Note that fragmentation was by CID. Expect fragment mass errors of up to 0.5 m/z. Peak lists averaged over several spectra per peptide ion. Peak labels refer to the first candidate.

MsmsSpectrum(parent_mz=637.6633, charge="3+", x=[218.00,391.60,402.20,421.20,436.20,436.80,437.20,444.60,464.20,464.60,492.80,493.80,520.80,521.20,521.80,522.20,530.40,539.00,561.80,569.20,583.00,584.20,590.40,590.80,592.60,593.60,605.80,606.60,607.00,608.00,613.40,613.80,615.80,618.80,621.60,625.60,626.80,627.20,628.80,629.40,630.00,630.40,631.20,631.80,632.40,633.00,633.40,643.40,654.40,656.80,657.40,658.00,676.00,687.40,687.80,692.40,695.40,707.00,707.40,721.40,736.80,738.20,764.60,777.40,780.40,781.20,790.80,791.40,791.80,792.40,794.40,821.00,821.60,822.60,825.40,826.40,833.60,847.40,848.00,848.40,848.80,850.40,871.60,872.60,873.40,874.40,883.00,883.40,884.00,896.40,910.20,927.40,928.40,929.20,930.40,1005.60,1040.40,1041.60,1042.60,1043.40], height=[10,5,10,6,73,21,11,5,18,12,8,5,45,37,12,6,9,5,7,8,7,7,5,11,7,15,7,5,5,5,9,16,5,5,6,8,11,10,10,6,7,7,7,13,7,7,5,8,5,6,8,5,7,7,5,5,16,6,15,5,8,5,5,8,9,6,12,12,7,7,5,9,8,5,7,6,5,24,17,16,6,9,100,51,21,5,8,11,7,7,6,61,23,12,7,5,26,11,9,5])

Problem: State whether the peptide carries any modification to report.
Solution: Yes, it bears oxidation on M1.

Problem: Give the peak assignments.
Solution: 218.00: y2 +AK; 402.20: y4 +AI; 530.40: y5 +Q; 643.40: y6 +L; 871.60: y8 +PM; 436.20: y8 2+; 492.80: y9 2+ +L; 630.40: y11 2+ +QF; 780.40: b6; 927.40: b7 +F; 1040.40: b8 +L; 520.80: b8 2+; 790.80: b13 2+; 847.40: b14 2+ +I; 883.40: b15 2+ +A; 631.80: precursor-H2O 3+; 872.60: y8 13C; 928.40: b7 13C; 1041.60: b8 13C

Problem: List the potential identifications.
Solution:
  M[Oxidation]LDFEQFLPMLQAIAK (99%)

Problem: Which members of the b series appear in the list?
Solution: b6, b7, b8, b13, b14 and b15.

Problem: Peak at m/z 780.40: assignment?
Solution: The m/z 780.40 peak is b6, meaning the first 6 residues (MLDFEQ), charge 1+.

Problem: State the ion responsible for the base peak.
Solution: m/z 871.60 is labelled y8, which refers to the last 8 residues (PMLQAIAK), charge 1+.

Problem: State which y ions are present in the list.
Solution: y2, y4, y5, y6, y8, y9 and y11.